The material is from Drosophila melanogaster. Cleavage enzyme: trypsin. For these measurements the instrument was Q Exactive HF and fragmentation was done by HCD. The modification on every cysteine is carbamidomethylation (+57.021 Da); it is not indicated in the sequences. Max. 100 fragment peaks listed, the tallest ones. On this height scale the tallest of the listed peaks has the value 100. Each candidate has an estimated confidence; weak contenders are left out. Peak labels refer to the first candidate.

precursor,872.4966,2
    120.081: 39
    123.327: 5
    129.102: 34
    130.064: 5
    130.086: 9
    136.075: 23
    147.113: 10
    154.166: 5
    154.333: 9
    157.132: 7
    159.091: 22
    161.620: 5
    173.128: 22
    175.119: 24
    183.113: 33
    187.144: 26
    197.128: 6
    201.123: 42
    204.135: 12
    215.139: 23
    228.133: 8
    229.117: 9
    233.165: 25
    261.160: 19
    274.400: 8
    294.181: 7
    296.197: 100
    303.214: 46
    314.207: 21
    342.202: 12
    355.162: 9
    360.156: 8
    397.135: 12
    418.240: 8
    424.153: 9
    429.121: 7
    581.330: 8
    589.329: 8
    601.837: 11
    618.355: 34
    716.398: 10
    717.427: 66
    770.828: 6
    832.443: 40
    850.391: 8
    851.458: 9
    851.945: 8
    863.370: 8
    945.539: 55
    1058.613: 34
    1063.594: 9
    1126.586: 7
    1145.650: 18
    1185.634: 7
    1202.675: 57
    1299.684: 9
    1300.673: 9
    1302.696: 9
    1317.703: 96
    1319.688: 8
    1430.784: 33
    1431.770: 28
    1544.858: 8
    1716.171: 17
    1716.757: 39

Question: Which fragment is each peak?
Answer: {"147.113": "y1", "303.214": "y2", "418.240": "y3", "618.355": "y5", "717.427": "y6", "832.443": "y7", "945.539": "y8", "1058.613": "y9", "1145.650": "y10", "1202.675": "y11", "601.837": "y11++", "1317.703": "y12", "1430.784": "y13", "201.123": "b2", "314.207": "b3", "129.102": "y1-H2O", "130.086": "y1-NH3", "1185.634": "y11-NH3", "1299.684": "y12-H2O", "1300.673": "y12-NH3", "183.113": "b2-H2O", "296.197": "b3-H2O", "581.330": "b6-H2O", "173.128": "a2", "187.144": "internal-TL-CO", "197.128": "internal-TL-H2O", "215.139": "internal-TL", "229.117": "internal-LD", "342.202": "internal-LLD"}

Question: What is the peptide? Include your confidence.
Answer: VTLLDGSLLDVSIDRK [99%]

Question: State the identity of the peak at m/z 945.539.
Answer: The ion observed at m/z 945.539 is y8. It represents the last 8 residues (LDVSIDRK), charge 1+.